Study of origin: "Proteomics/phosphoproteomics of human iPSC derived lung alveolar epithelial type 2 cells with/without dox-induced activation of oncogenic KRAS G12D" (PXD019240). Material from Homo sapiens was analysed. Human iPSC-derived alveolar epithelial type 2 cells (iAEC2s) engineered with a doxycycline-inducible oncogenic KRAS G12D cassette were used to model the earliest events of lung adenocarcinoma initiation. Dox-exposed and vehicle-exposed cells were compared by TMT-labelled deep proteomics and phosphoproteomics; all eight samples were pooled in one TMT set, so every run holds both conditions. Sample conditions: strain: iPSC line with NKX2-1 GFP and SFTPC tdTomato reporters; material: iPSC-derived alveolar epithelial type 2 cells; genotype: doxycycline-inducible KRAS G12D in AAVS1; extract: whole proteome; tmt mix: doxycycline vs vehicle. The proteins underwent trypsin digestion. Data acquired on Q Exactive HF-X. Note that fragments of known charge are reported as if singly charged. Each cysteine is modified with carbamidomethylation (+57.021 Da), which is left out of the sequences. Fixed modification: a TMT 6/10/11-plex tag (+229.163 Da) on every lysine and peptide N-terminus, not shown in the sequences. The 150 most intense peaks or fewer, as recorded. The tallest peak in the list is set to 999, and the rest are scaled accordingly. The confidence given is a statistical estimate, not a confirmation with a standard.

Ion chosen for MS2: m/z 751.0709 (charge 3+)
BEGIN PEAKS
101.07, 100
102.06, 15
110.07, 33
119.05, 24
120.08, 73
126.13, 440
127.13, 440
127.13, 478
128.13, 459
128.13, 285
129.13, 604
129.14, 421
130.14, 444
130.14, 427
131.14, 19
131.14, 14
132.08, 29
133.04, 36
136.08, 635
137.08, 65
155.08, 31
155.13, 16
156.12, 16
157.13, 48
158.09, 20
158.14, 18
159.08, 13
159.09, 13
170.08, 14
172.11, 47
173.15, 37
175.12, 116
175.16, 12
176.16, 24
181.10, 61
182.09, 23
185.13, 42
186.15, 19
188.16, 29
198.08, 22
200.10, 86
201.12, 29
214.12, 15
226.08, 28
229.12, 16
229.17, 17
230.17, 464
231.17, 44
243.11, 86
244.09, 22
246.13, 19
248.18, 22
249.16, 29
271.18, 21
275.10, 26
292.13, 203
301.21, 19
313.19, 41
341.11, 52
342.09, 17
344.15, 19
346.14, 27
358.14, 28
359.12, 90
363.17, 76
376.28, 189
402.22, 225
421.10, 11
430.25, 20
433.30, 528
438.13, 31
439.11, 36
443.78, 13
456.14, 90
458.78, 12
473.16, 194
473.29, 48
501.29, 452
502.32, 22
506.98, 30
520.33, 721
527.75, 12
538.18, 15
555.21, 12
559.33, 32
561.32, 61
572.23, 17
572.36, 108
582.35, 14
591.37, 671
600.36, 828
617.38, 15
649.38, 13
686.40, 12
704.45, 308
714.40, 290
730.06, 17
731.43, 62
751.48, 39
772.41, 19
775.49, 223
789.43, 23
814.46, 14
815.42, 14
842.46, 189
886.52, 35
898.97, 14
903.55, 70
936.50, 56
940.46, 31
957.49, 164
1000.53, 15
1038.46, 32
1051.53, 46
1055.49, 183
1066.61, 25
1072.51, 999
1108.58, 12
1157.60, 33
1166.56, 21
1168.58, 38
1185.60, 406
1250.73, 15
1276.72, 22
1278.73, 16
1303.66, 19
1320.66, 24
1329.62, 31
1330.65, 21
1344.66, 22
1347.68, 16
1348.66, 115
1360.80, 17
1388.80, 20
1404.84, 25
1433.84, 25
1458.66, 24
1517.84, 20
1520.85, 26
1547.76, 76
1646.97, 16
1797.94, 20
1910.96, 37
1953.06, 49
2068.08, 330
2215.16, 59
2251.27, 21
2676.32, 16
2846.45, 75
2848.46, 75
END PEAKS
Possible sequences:
* GDVVNQDDLYQALASGK | 0.99
PTMs: only the fixed ones | Calculated monoisotopic mass: 2250.1898 Da | Error: +0.5 ppm | Explained intensity: 83% | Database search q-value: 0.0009 | Source protein: Glyoxylate reductase/hydroxypyruvate reductase (GRHPR, Q9UBQ7) | Species: Homo sapiens | Precursor neutral mass: 2250.191 Da
Peak labels: Imm-Q (101.07), reporter ion (126.13), reporter ion (127.13), reporter ion (127.13), reporter ion (128.13), reporter ion (128.13), reporter ion (129.13), reporter ion (129.14), reporter ion (130.14), reporter ion (130.14), reporter ion (131.14), reporter ion (131.14), Imm-Y (136.08), Imm-Y+i (137.08), int AL-28 (157.13), int AS (159.08), int QA-28 (172.11), int AL (185.13), int QA (200.10), int DL-28 (201.12), int VN (214.12), int DL (229.12), intact tag (230.17), intact tag+i (231.17), int NQ (243.11), int QD (244.09), int YQ (292.13), int VVN (313.19), int DDL (344.15), int NQD (358.14), int QDD (359.12), int YQA (363.17), y1 (376.28), b2 (402.22), y2 (433.30), int NQDD (473.16), a3 (473.29), b3 (501.29), y3-18 (502.32), y3 (520.33), a4 (572.36), b4-18 (582.35), y4 (591.37), b4 (600.36), a5 (686.40), y5 (704.45), b5 (714.40), y6 (775.49), a6 (814.46), b6 (842.46), y7-17 (886.52), y7 (903.55), b7-17 (940.46), b7 (957.49), b8-17 (1055.49), y8 (1066.61), b8 (1072.51), a9 (1157.60), b9-17 (1168.58), b9 (1185.60), y10-18 (1276.72), a10 (1320.66), b10-18 (1330.65), b10 (1348.66), b12 (1547.76)